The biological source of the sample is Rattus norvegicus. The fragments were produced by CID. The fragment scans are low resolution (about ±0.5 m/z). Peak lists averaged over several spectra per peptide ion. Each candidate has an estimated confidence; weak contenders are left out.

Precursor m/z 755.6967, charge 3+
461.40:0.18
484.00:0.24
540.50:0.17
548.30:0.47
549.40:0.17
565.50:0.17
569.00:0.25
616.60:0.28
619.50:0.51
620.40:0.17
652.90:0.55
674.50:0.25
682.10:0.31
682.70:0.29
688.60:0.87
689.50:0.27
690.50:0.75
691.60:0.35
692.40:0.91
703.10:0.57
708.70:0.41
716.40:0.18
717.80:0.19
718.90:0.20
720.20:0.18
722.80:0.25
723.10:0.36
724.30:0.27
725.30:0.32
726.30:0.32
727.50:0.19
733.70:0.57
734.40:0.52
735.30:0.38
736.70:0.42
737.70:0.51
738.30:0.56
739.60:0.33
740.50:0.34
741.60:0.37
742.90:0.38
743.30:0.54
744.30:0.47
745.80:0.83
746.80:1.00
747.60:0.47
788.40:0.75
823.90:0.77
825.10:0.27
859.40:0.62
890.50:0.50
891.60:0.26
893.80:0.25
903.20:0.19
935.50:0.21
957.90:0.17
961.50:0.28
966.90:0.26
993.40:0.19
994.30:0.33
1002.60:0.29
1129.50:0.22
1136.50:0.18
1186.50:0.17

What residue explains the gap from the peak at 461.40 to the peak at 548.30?
A residue mass of 87.03, that of serine (S), matches the observed gap of 86.90.

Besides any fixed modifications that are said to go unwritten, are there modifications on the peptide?
None.

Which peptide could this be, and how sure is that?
{"AAHAEHHPDLGPAAEAAASQASR": "99%"}

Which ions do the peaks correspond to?
461.40 y4 | 484.00 b9²⁺ | 540.50 b10²⁺ | 548.30 y5 | 549.40 y5 13C | 565.50 y12²⁺ | 569.00 b11²⁺ | 619.50 y6 | 620.40 y6 13C | 652.90 b13²⁺ | 688.60 b14²⁺ | 690.50 y7 | 691.60 y7 13C | 788.40 b16²⁺ | 823.90 b17²⁺ | 859.40 b18²⁺ | 890.50 y9 | 891.60 y9 13C | 893.80 y18²⁺ | 903.20 b19²⁺ | 957.90 y19²⁺ or b20-H2O²⁺ | 961.50 y10 | 966.90 b20²⁺ | 1002.60 b21²⁺ | 1129.50 y12 | 1136.50 b11 | 1186.50 y13